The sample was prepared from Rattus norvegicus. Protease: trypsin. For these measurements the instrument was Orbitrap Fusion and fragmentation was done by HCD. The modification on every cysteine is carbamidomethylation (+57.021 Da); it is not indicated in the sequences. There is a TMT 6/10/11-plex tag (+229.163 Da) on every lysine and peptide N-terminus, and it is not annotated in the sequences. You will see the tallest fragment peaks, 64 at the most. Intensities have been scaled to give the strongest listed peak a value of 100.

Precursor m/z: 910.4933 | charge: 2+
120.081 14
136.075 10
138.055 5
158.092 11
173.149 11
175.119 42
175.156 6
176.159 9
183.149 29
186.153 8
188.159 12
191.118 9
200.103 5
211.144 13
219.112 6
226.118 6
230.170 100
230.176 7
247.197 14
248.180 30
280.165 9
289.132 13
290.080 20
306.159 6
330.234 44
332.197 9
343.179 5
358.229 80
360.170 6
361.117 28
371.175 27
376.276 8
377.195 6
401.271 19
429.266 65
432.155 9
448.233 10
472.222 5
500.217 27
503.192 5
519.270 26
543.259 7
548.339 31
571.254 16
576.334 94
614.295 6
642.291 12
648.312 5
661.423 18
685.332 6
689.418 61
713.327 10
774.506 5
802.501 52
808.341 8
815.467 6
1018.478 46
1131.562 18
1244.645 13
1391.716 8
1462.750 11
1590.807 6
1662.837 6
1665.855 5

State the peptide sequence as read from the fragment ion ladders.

Charge 2+ and m/z 910.4933 put the neutral mass of the precursor at 1818.972 Da.

Starting from water plus a proton (19.018), the y series reads from the C-terminus:
y1 175.119: +156.101 = R
y2 306.159: +131.040 = M
y3 377.195: +71.036 = A
y4 448.233: +71.038 = A
y5 519.270: +71.037 = A
y6 648.312: +129.042 = E
y7 808.341: +160.029 = C(+57.02)
y9 1018.478: +210.137 = a gap that may be L/I + P (this step gives no order)
y10 1131.562: +113.084 = L/I
y11 1244.645: +113.083 = L/I
y12 1391.716: +147.071 = F
y13 1462.750: +71.034 = A
End of the y ladder to MH+: 357.23 = Q with the terminal +229.16

b series, read from the N-terminus, beginning at a proton (1.007):
b1 358.229: +357.222 = Q with the terminal +229.16
b2 429.266: +71.037 = A
b3 576.334: +147.068 = F
b4 689.418: +113.084 = L/I
b5 802.501: +113.083 = L/I

These singly charged ions give only part of the sequence: QAFLL{210.137}CEAAAMR. L = Leu or Ile.

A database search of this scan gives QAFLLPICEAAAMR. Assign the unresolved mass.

The gap of 210.137 is PI, calculated 210.137.
Total: 1818.969 Da calculated, 1818.972 Da from the precursor.

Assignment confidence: 99%
What each peak is: [(230.170, "intact tag"), (576.334, "b3"), (358.229, "b1"), (429.266, "b2"), (689.418, "b4"), (802.501, "b5"), (1018.478, "y9"), (330.234, "a1"), (175.119, "y1"), (548.339, "a3"), (183.149, "int(LP-CO)"), (361.117, "int(CEA)"), (371.175, "int(PIC)"), (500.217, "int(PICE)"), (519.270, "y5"), (290.080, "int(CE)"), (401.271, "a2"), (1131.562, "y10"), (661.423, "a4"), (571.254, "int(PICEA)"), (120.081, "immonium F"), (211.144, "int(LP)"), (289.132, "y2-NH3"), (1244.645, "y11"), (642.291, "int(PICEAA)"), (158.092, "y1-NH3"), (1462.750, "y13"), (448.233, "y4"), (332.197, "int(AFL)"), (432.155, "int(CEAA)"), (191.118, "int(AF-CO)"), (808.341, "y7"), (1391.716, "y12"), (219.112, "int(AF)"), (360.170, "y3-NH3"), (306.159, "y2"), (377.195, "y3"), (648.312, "y6"), (774.506, "a5")]